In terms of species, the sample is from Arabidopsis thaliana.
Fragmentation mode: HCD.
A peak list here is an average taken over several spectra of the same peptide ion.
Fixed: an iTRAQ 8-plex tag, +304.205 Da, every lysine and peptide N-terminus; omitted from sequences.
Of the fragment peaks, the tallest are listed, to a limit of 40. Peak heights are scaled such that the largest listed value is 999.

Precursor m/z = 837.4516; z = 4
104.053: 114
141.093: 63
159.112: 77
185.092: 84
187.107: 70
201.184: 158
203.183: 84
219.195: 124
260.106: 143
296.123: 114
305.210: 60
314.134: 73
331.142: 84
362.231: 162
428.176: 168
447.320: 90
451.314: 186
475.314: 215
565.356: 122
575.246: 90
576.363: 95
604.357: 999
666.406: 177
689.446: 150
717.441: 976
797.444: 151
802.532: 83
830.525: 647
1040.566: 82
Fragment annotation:
451.314,y1 +K
565.356,y2 +N
666.406,y3 +T
797.444,y4 +M
1040.566,y7 +GSV
362.231,b1 +G
475.314,b2 +L
604.357,b3 +E
717.441,b4 +L
830.525,b5 +I
447.320,a2
576.363,a3
689.446,a4
802.532,a5
159.112,internal SV-CO
185.092,internal PS
187.107,internal SV
260.106,internal MQ
296.123,internal PSE-H2O
314.134,internal PSE
331.142,internal MQA
428.176,internal PSEN
575.246,internal PSENF
104.053,imm(M)
305.210,intact tag
Rank 1: GLELIPSENFTSVSVMQAVGSVMTNK [90%]
Mods: only the fixed ones | Calculated mass: 3345.7774 Da | Matched intensity: 92% | Protein match: Serine hydroxymethyltransferase 1, mitochondrial (SHM1, Q9SZJ5) | Residues: 76-101 | Species: Arabidopsis thaliana | Residues the ladder does not order: P6-V19, G20-V22